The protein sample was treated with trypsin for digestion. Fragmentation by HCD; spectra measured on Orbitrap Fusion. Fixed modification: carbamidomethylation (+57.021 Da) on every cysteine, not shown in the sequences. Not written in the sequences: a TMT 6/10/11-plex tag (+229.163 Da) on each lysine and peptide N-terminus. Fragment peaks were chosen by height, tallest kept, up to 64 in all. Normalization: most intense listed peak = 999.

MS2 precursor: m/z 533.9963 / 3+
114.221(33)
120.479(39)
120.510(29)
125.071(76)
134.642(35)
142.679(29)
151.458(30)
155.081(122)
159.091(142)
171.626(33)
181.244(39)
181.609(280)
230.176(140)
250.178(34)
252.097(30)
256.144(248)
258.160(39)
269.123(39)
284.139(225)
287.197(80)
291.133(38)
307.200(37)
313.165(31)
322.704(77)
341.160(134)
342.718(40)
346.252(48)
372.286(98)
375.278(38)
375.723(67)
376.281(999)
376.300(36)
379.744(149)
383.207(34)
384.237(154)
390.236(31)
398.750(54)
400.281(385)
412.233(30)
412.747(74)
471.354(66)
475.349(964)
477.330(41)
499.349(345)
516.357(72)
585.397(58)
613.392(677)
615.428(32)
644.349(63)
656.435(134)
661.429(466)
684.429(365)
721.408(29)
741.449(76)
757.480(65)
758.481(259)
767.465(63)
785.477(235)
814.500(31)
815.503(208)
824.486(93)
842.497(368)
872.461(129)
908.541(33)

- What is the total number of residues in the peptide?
  11 amino acid residues.

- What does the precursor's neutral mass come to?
  The m/z less the proton mass (1.00728), all multiplied by 3, is 1598.967 Da.

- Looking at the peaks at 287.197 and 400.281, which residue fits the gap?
  The interval measures 113.084 and matches leucine or isoleucine (L/I), residue mass 113.084.

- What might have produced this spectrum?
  {"GLVNATGPWVK": "near certain"}

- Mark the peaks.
  155.081 (int GP) | 159.091 (immonium W) | 287.197 (b1) | 322.704 (y3-NH3 2+) | 372.286 (a2) | 376.281 (y1) | 379.744 (y4 2+) | 400.281 (b2) | 471.354 (a3) | 475.349 (y2) | 499.349 (b3) | 585.397 (a4) | 613.392 (b4) | 656.435 (a5) | 661.429 (y3) | 684.429 (b5) | 741.449 (y4-NH3) | 757.480 (a6) | 758.481 (y4) | 767.465 (b6-H2O) | 785.477 (b6) | 814.500 (a7) | 815.503 (y5) | 824.486 (b7-H2O) | 842.497 (b7)

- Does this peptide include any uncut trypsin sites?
  No missed sites.